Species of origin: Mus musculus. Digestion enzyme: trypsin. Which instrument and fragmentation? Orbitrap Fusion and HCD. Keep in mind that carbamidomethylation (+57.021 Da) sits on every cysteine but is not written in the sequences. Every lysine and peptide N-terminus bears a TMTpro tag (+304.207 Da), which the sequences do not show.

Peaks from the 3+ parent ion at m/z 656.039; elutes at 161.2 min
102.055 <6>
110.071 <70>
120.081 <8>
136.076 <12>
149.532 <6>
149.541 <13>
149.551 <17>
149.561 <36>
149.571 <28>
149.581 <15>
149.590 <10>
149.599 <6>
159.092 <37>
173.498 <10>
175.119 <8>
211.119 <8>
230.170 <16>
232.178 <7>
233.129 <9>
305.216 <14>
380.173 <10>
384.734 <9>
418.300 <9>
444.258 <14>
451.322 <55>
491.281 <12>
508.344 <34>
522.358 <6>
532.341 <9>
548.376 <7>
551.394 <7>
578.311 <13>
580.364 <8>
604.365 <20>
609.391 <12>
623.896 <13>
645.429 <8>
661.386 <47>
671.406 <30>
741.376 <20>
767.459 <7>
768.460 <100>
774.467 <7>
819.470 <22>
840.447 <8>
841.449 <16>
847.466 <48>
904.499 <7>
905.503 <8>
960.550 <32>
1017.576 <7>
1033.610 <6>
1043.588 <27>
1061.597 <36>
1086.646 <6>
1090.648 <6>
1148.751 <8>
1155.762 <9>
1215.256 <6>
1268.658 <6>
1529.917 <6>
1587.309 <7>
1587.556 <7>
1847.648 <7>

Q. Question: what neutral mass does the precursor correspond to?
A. The value is 1965.095 Da, the product of (m/z − 1.00728) and 3.

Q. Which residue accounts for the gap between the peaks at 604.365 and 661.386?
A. Between the peaks lies a gap of 57.021, matching glycine (G), for which the residue mass is 57.021.

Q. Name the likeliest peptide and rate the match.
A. GELGWLTHPYGK [0.99]

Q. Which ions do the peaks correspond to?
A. 451.322 is y(1), 508.344 is y(2), 671.406 is y(3), 768.460 is y(4), 384.734 is y(4)++, 491.281 is b(2), 604.365 is b(3), 661.386 is b(4), 847.466 is b(5), 960.550 is b(6), 1061.597 is b(7), 1043.588 is b(7)-H2O, 819.470 is a(5), 1033.610 is a(7), 102.055 is immonium E, 110.071 is immonium H, 136.076 is immonium Y, 159.092 is immonium W, 305.216 is whole tag

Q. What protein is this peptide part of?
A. Ephrin type-A receptor 2 (Epha2, Q03145), residues 38 to 49.

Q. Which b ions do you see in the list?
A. b2, b3, b4, b5, b6 and b7.